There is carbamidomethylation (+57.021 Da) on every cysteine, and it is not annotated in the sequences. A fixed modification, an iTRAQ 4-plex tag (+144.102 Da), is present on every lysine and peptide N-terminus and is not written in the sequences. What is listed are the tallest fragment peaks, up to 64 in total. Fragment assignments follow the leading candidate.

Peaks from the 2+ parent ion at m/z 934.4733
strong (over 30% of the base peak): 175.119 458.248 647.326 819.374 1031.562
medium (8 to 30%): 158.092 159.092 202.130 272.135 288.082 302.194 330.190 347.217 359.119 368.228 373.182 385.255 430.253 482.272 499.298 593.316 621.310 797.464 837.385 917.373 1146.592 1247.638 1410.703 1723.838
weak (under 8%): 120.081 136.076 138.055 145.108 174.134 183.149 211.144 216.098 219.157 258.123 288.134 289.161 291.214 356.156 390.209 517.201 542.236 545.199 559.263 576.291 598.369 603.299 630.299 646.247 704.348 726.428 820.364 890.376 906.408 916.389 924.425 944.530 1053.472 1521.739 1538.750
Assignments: [(120.081, "immonium F"), (136.076, "immonium Y"), (145.108, "intact tag"), (158.092, "y1-NH3"), (174.134, "a1"), (175.119, "y1"), (183.149, "PL-CO internal"), (202.130, "b1"), (211.144, "PL internal"), (302.194, "a2"), (330.190, "b2"), (368.228, "y3-NH3"), (385.255, "y3"), (430.253, "a3"), (458.248, "b3"), (482.272, "y4-NH3"), (499.298, "y4"), (593.316, "a4"), (598.369, "y5"), (603.299, "b4-H2O"), (621.310, "b4"), (704.348, "b5-H2O"), (726.428, "y6"), (797.464, "y7"), (819.374, "b6-H2O"), (820.364, "b6-NH3"), (837.385, "b6"), (906.408, "b7-H2O"), (924.425, "b7"), (944.530, "y8"), (1031.562, "y9"), (1053.472, "b8-H2O"), (1146.592, "y10"), (1247.638, "y11"), (1410.703, "y12"), (1521.739, "y13-NH3"), (1538.750, "y13")]
Top hit: GQQYTDSFAQVNPLR (99%)
Modifications: only the fixed ones; Molecular formula: C79[13C]3H126N23[15N]O26; Theoretical neutral mass: 1866.9346 Da; Mass error: -1.4 ppm; Explained intensity: 65%; Backbone bonds with an ion: 13 of 14; Observed mass: 1866.932 Da

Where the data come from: The origin of the sample is Mus musculus. Conditions of this sample: material: sperm; itraq mix: Cmtm4 knockout and wild type. The peptides come from proteins digested with trypsin. The measurements were made on Q Exactive.